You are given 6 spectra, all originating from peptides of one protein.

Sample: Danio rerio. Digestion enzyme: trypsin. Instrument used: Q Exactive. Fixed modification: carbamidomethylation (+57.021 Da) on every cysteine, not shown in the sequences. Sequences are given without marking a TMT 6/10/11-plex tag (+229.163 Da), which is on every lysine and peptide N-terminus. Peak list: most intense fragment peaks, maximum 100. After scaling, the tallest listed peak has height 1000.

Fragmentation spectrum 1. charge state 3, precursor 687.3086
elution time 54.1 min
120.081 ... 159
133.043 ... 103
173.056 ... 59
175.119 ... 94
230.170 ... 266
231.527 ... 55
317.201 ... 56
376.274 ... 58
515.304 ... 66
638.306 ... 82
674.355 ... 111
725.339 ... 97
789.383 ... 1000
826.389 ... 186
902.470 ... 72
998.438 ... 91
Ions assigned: y1 = 175.12 | y5 = 638.31 | y6 = 725.34 | y7 = 826.39 | y9 = 998.44 | b1 = 317.20 | b4 = 674.36 | b5 = 789.38 | b6 = 902.47 | internal GD = 173.06 | Imm-F = 120.08 | Imm-C(cam) = 133.04 | cleaved tag = 230.17
Interpretation: SLEDDICGDTSGMFQR
Match probability: 0.99

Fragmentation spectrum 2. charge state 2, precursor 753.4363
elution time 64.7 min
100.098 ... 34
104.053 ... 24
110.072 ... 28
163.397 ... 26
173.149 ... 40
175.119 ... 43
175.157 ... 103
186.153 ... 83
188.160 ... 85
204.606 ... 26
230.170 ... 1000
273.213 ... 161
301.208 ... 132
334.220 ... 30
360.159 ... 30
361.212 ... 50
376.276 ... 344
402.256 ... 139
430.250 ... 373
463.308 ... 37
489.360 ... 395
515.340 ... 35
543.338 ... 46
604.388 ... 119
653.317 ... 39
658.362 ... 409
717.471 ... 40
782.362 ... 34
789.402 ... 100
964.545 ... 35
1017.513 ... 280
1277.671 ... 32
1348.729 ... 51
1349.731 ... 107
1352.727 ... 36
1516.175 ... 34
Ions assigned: y1 = 376.28 | y2 = 489.36 | y3 = 604.39 | y4 = 717.47 | b1 = 301.21 | b2 = 430.25 | b3 = 543.34 | b4 = 658.36 | b5 = 789.40 | b7 = 1017.51 | a1 = 273.21 | a2 = 402.26 | a3 = 515.34 | internal IDM = 360.16 | Imm-M = 104.05 | cleaved tag = 230.17
Interpretation: AEIDMLDIK
Match probability: 0.99

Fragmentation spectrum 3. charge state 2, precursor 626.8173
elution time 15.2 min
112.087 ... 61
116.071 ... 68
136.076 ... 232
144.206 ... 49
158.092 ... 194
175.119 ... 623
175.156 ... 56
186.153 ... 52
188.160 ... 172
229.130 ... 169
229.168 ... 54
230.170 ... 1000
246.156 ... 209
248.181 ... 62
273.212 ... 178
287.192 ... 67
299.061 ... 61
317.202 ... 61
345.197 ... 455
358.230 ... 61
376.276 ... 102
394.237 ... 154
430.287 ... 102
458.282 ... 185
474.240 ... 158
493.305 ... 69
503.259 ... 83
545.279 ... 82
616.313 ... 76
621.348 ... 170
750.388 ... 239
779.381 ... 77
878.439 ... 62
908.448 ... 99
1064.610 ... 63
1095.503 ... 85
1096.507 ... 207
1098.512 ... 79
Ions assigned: y1 = 175.12 | y2 = 246.16 | y5 = 503.26 | y8 = 908.45 | b1 = 345.20 | b2 = 458.28 | b3 = 621.35 | b4 = 750.39 | b6 = 878.44 | y1-NH3 = 158.09 | y2-NH3 = 229.13 | a1 = 317.20 | a2 = 430.29 | Imm-R-NH3 = 112.09 | Imm-Y = 136.08 | cleaved tag = 230.17
Interpretation: DIYEAGEAR
Match probability: 0.99

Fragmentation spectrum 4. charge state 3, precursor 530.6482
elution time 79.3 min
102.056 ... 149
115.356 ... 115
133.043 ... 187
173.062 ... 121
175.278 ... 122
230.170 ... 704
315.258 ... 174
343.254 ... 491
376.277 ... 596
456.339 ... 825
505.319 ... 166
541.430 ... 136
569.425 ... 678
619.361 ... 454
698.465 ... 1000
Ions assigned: y1 = 376.28 | y2 = 505.32 | y4 = 619.36 | b1 = 343.25 | b2 = 456.34 | b3 = 569.43 | b4 = 698.47 | a1 = 315.26 | a3 = 541.43 | Imm-E = 102.06 | Imm-C(cam) = 133.04 | cleaved tag = 230.17
Interpretation: ILLELCGGEK
Match probability: 0.99

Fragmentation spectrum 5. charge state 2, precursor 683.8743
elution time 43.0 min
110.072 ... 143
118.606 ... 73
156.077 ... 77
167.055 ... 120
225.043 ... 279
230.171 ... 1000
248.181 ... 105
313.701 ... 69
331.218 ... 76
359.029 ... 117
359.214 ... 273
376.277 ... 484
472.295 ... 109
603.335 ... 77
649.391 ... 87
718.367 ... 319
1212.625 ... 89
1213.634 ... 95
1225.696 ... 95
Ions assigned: y1 = 376.28 | y3 = 649.39 | b1 = 359.21 | b2 = 472.30 | b3 = 603.34 | b4 = 718.37 | a1 = 331.22 | cleaved tag = 230.17
Interpretation: ELMDCLK
Match probability: 0.98

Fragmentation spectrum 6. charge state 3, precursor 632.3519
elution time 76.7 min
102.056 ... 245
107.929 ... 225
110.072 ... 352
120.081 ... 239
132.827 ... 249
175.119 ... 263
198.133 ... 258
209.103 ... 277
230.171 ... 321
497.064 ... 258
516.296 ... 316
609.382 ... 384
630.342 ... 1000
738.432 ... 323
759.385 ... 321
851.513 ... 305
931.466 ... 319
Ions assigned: y1 = 175.12 | y5 = 609.38 | y6 = 738.43 | y7 = 851.51 | b4 = 516.30 | b5 = 630.34 | b6 = 759.39 | b8 = 931.47 | internal AH = 209.10 | Imm-E = 102.06 | Imm-H = 110.07 | cleaved tag = 230.17
Interpretation: GAGTNEATIIEILAHR
Match probability: 0.99

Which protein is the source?
Annexin A4 isoform X1 (anxa4, A0AC58GJ28).

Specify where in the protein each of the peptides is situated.
GAGTNEATIIEILAHR (31-46), ELMDCLK (65-71), SLEDDICGDTSGMFQR (137-152), DIYEAGEAR (179-187), AEIDMLDIK (278-286), ILLELCGGEK (312-321).

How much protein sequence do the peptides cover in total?
67 of the 321 residues, or 21%.